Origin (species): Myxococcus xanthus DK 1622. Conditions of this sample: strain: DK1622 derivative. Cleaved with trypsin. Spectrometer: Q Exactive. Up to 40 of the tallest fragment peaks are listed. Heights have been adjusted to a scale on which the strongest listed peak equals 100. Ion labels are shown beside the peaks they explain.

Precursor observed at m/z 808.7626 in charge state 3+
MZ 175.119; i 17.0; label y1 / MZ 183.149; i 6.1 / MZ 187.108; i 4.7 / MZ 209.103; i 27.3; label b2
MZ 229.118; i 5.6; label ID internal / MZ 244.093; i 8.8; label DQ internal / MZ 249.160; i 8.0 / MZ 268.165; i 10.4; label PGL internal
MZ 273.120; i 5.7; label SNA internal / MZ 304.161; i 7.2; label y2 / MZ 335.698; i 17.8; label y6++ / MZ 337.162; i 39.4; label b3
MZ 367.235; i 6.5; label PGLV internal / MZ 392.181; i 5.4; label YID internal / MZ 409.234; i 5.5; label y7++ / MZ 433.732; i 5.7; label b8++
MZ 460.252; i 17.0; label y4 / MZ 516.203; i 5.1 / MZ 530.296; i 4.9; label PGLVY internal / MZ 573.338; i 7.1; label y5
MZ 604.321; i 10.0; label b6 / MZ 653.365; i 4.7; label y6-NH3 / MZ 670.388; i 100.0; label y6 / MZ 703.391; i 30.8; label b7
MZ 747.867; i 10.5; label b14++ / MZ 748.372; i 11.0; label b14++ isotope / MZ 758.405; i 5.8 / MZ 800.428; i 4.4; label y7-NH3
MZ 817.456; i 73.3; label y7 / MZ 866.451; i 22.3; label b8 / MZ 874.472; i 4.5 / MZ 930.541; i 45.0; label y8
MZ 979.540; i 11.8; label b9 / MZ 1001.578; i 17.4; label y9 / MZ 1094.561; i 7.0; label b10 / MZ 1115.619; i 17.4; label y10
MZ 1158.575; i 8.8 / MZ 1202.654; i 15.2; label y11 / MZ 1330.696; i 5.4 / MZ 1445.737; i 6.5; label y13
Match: AHQPGLVYIDQSNALFPLGVER
Reliability: very high
Chemical formula: C110H170N30O32
Calculated mass: 2423.2597 Da
Matched intensity: 92%
Backbone bonds with an ion: 17 of 21
Source protein: Serine hydroxymethyltransferase-like domain-containing protein (MXAN_4593, Q1D3L2)
Position in protein: 181-202
Taxon: Myxococcus xanthus